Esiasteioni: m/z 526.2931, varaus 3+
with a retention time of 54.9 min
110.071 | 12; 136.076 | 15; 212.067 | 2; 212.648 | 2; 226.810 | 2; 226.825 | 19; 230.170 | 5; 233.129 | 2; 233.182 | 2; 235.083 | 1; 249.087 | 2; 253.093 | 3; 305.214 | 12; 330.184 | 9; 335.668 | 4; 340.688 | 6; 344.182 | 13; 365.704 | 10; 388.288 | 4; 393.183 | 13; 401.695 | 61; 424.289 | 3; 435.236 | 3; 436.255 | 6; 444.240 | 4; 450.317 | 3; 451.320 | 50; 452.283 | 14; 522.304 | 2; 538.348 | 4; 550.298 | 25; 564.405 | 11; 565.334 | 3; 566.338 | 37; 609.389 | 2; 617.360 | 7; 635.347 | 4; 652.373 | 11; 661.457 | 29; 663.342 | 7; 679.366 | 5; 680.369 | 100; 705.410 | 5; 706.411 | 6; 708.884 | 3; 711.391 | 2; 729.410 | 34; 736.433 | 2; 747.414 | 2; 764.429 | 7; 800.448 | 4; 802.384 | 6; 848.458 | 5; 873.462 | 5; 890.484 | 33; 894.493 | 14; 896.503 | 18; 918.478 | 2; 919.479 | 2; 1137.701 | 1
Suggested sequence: (tmtpro)-FNNPAYDK(tmtpro) (99%)
Modified residues: a TMTpro tag on the N-terminus and a TMTpro tag on K8; Molecular formula: C60[13C]14H111N13[15N]4O20; Monoisotopic mass: 1575.8542 Da; Share of listed intensity explained: 38%; Backbone bonds with an ion: 5 of 7; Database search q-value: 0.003
Assigned peaks: 680.369 -> b3 | 451.320 -> y1 | 729.410 -> y3 | 136.076 -> immonium Y | 452.283 -> b1 | 305.214 -> cleaved tag | 652.373 -> a3 | 663.342 -> b3-NH3 | 848.458 -> b5 | 800.448 -> y4 | 424.289 -> a1

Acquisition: Protein cleavage by trypsin. Spectra from Orbitrap Fusion Lumos.